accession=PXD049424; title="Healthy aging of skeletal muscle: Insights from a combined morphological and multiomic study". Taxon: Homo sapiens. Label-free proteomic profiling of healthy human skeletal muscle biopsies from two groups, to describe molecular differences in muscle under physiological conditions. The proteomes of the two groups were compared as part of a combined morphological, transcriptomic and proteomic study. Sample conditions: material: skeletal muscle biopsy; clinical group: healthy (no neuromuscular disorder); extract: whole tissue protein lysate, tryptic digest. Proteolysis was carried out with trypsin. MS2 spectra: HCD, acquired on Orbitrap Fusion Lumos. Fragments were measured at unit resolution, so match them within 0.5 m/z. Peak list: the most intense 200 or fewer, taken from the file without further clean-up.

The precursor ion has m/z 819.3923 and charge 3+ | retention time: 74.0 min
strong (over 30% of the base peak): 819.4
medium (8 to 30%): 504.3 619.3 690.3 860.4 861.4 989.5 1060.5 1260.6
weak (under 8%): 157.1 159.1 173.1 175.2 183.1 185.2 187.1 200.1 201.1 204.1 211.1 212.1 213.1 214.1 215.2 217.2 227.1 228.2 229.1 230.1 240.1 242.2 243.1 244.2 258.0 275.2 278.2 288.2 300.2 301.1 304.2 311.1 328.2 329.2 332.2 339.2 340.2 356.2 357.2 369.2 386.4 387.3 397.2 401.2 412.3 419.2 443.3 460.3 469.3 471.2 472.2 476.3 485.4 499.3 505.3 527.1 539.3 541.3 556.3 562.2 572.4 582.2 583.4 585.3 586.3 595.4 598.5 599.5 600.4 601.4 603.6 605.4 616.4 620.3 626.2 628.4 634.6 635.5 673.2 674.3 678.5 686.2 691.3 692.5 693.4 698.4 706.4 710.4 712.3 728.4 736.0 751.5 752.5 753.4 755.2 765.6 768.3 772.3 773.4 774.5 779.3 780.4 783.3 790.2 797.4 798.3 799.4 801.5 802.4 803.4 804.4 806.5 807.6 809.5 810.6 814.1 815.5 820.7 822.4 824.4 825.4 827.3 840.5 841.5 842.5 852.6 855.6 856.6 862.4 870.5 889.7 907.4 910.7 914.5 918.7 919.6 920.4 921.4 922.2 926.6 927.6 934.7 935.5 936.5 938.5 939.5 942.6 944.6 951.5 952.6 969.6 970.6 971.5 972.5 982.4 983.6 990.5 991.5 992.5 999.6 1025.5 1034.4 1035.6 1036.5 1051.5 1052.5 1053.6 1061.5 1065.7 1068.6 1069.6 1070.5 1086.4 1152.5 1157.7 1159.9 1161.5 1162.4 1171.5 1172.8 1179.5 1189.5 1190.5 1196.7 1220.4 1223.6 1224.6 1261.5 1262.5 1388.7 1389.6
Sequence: EKNDLQLQVQAEADALADAEER (0.90)
Chemical formula: C101H166N30O41; Calculated monoisotopic mass: 2455.1827 Da; Error: -11.2 ppm; Share of listed intensity explained: 23%; Organism: Homo sapiens; Order taken from the database: E1-Q6, Q8-V9, D14-A15, A19-E20
Assignments: 175.2: y1 | 304.2: y2 | 469.3: b4-H2O | 504.3: y4 | 505.3: y4 isotope | 595.4: y11^2+ | 619.3: y5 | 620.3: y5 isotope | 634.6: b11^2+ | 690.3: y6 | 691.3: y6 isotope | 710.4: b6-H2O | 728.4: b6 | 803.4: y7 | 804.4: y7 isotope | 841.5: b7 | 842.5: b7 isotope | 919.6: b17^2+ | 951.5: b8-H2O | 989.5: y9 | 990.5: y9 isotope | 1060.5: y10 | 1061.5: y10 isotope | 1068.6: b9 | 1189.5: y11 | 1190.5: y11 isotope | 1196.7: b10 | 1260.6: y12 | 1261.5: y12 isotope | 1388.7: y13 | 1389.6: y13 isotope